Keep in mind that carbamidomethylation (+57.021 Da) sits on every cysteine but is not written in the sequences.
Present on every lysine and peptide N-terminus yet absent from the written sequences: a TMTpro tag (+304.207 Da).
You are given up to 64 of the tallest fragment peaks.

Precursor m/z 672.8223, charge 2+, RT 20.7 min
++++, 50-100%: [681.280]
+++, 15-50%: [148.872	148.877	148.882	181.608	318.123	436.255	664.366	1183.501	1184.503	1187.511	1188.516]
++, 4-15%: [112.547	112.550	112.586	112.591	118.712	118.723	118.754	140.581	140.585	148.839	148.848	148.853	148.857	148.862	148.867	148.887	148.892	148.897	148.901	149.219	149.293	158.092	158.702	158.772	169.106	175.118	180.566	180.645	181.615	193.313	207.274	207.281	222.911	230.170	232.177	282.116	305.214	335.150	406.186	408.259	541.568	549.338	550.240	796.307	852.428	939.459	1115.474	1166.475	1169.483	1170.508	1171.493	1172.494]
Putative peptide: MIDMGSACR (99%)
Mods: only the fixed ones
Formula: C47[13C]7H94N14[15N]2O17S3
Precursor mass error: -1.5 ppm
Bonds covered: 8 of 8
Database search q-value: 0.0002
Taxon: Homo sapiens
Precursor neutral mass: 1343.630 Da
Fragment ions: 175.12 y1; 335.15 y2; 406.19 y3; 550.24 y5; 681.28 y6; 796.31 y7; 436.26 b1; 549.34 b2; 664.37 b3; 852.43 b5; 939.46 b6; 158.09 y1-17; 318.12 y2-17; 408.26 a1; 305.21 cleaved tag

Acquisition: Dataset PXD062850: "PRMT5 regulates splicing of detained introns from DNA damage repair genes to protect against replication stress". Sample species: Homo sapiens. Protein digestion was performed with trypsin. The instrument was Orbitrap Eclipse, and the fragmentation method was HCD.